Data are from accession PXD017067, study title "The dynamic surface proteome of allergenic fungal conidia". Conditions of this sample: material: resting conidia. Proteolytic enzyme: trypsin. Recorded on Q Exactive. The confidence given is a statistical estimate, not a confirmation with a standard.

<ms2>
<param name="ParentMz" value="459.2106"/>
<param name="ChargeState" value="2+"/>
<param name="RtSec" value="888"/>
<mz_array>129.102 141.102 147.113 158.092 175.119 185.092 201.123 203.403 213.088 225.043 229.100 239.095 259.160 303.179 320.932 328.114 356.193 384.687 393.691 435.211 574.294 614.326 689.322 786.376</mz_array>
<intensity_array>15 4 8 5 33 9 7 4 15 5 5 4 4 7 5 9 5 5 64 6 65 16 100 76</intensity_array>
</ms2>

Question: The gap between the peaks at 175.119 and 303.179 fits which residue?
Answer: They sit 128.060 apart, and that matches glutamine (Q) (residue mass 128.059).

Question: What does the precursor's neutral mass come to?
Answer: The value is 916.407 Da, the product of (m/z − 1.00728) and 2.

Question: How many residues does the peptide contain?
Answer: The peptide has 8 residues.

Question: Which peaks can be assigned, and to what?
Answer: 175.119 y1, 303.179 y2, 574.294 y5, 689.322 y6, 786.376 y7, 393.691 y7++, 229.100 b2, 158.092 y1-NH3, 384.687 y7-H2O++, 185.092 internal PD-CO, 213.088 internal PD, 328.114 internal PDD

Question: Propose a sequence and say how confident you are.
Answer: {"MPDDGVQR": "99%"}

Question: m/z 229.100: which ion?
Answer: m/z 229.100: b2, the first 2 residues (MP), charge 1+.